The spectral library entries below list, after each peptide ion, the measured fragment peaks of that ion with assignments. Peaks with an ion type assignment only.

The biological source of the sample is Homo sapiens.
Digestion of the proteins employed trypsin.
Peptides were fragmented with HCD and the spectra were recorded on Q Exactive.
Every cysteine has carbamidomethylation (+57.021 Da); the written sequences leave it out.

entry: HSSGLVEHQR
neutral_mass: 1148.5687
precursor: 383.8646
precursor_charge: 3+
mz: [157.109, 175.120, 220.622, 225.098, 276.139, 286.151, 303.179, 369.153, 377.859, 440.238, 454.241, 464.227, 482.237, 551.270, 569.281, 668.349]
intensity: [18, 92, 29, 23, 18, 17, 41, 47, 8, 77, 33, 26, 89, 9, 100, 36]
ann: ["y1-H2O", "y1", "y3(2+)", "b2", "y4-H2O(2+)", "y2-NH3", "y2", "b4", "p-H2O(3+)", "y3", "y8-H2O(2+)", "b5-H2O", "b5", "y4-H2O", "y4", "y5"]
How sure: 0.99

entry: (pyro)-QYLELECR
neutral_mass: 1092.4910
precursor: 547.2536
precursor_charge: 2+
mz: [133.043, 136.076, 158.093, 175.120, 215.140, 243.135, 247.109, 318.125, 335.151, 360.193, 388.188, 446.182, 464.194, 517.235, 577.278, 688.310, 706.321, 819.408]
intensity: [5, 50, 8, 47, 17, 40, 16, 8, 54, 9, 26, 8, 56, 7, 100, 23, 60, 8]
ann: ["imm. C(cam)", "imm. Y", "y1-NH3", "y1", "internal-LE-CO", "internal-LE", "a2", "y2-NH3", "y2", "a3", "b3", "y3-H2O", "y3", "b4", "y4", "y5-H2O", "y5", "y6"]
How sure: 0.99

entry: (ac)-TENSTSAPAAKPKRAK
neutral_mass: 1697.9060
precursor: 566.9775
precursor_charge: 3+
mz: [129.103, 144.066, 147.114, 255.099, 474.186, 483.816, 519.335, 562.852, 599.402, 613.375, 656.891, 705.402, 713.910, 778.437, 778.933, 966.622]
intensity: [46, 19, 13, 54, 15, 77, 43, 100, 82, 63, 94, 46, 70, 16, 20, 54]
ann: ["y1-H2O", "b1", "y1", "b2-H2O", "b4", "y9(2+)", "y10(2+)", "y11(2+)", "y5", "y12(2+)", "y13(2+)", "y14-NH3(2+)", "y14(2+)", "y15(2+)", "y15(2+) M+1", "y9"]
How sure: 0.99